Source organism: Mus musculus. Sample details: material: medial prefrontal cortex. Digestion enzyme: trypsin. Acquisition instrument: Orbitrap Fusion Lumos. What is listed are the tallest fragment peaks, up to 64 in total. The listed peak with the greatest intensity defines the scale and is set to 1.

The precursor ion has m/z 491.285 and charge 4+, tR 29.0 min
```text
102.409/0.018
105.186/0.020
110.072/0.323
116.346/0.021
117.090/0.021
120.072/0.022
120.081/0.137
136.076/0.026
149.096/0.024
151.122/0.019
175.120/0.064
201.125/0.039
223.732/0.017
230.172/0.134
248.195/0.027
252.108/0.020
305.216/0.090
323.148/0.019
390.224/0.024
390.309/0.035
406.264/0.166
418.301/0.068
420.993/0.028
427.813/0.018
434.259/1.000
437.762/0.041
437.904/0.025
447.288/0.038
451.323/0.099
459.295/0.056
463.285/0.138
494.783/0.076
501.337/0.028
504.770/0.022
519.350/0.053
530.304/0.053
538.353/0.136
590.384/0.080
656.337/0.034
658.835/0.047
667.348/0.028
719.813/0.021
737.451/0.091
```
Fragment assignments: 451.323: y1 +K(tmtpro) | 538.353: y2 +S | 418.301: b1 +(tmtpro)-I | 519.350: b2 +T | 590.384: b3 +A | 737.451: b4 +F | 437.762: b5++ +H | 494.783: b6++ +N | 530.304: b7++ +A | 656.337: b9++ +HD | 437.904: b9+++ | 501.337: b2-H2O | 390.309: a1 | 323.148: int. HNA | 110.072: H immonium | 120.081: F immonium | 305.216: whole tag
Putative peptide: (tmtpro)-ITAFHNAHDLSK(tmtpro)
Estimated probability: 99%
Mods: a TMTpro tag on the N-terminus and a TMTpro tag on K12
Elemental formula: C76[13C]14H142N20[15N]4O24
Monoisotopic mass: 1961.0980 Da
Intensity explained: 40%
Species: Mus musculus